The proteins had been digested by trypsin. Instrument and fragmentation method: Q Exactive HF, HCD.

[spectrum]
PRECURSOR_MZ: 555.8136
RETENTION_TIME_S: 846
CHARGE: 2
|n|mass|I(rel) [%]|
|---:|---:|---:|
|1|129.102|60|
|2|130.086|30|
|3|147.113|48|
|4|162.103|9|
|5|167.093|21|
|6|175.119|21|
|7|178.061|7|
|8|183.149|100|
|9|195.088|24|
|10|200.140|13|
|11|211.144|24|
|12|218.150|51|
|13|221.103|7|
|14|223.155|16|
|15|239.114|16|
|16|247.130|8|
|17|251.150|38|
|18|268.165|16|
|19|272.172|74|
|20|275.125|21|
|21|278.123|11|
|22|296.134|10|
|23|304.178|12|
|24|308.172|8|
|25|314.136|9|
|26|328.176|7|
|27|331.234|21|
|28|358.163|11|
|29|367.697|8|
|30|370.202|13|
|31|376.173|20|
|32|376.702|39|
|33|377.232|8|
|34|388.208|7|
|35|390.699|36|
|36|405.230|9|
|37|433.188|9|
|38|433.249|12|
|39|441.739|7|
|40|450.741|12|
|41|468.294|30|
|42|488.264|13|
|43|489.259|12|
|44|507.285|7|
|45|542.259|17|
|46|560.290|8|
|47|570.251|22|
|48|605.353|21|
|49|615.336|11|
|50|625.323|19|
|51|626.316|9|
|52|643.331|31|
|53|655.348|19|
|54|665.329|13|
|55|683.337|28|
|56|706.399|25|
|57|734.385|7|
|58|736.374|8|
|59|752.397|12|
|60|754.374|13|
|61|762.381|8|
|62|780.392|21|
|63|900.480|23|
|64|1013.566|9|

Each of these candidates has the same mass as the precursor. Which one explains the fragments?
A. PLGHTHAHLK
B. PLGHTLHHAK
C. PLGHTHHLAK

C - PLGHTHHLAK. The b and y ions that match come to 12 for A, 11 for B and 15 for C.

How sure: 99%
Fragment ions: 147.113: y1, 218.150: y2, 331.234: y3, 468.294: y4, 605.353: y5, 706.399: y6, 900.480: y8, 450.741: y8(2+), 1013.566: y9, 507.285: y9(2+), 211.144: b2, 268.165: b3, 643.331: b6, 780.392: b7, 390.699: b7(2+), 129.102: y1-H2O, 130.086: y1-NH3, 200.140: y2-H2O, 441.739: y8-H2O(2+), 488.264: b5-H2O, 625.323: b6-H2O, 762.381: b7-H2O, 183.149: a2, 615.336: a6, 752.397: a7, 167.093: int. GH-CO, 195.088: int. GH, 221.103: int. HT-H2O, 223.155: int. HL-CO, 239.114: int. HT, 247.130: int. HH-CO, 251.150: int. HL, 275.125: int. HH, 278.123: int. GHT-H2O, 296.134: int. GHT, 308.172: int. LGH, 358.163: int. HTH-H2O, 376.173: int. HTH, 388.208: int. HHL, 489.259: int. THHL